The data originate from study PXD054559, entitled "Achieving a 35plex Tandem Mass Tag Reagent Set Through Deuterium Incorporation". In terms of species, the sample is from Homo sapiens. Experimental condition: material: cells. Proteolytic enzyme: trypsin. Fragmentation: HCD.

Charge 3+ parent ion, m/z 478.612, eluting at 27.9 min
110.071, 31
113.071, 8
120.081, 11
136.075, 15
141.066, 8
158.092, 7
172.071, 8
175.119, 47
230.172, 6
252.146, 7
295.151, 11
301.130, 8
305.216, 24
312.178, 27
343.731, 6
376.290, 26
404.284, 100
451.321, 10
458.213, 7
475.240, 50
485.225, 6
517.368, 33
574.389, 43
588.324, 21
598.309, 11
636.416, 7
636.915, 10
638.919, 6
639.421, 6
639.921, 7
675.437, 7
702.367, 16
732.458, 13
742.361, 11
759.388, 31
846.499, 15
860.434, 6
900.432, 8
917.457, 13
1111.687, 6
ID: [+304.2071]-VLGTGNLYHR, 99%
Mods: a TMTpro tag on the N-terminus | Theoretical neutral mass: 1432.8111 Da | Explained intensity: 83% | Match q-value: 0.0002 | Protein: Kinesin-like protein KIF14 (KIF14, Q15058) | Residues: 248-257 | Taxon: Homo sapiens
Ions assigned: 110.071 (immonium H), 136.075 (immonium Y), 158.092 (y1-NH3), 172.071 (GN internal), 175.119 (y1), 295.151 (y2-NH3), 301.130 (YH internal), 305.216 (intact tag), 312.178 (y2), 376.290 (a1), 404.284 (b1), 458.213 (y3-NH3), 475.240 (y3), 517.368 (b2), 574.389 (b3), 588.324 (y4), 675.437 (b4), 702.367 (y5), 732.458 (b5), 742.361 (y6-NH3), 759.388 (y6), 846.499 (b6), 860.434 (y7), 900.432 (y8-NH3), 917.457 (y8)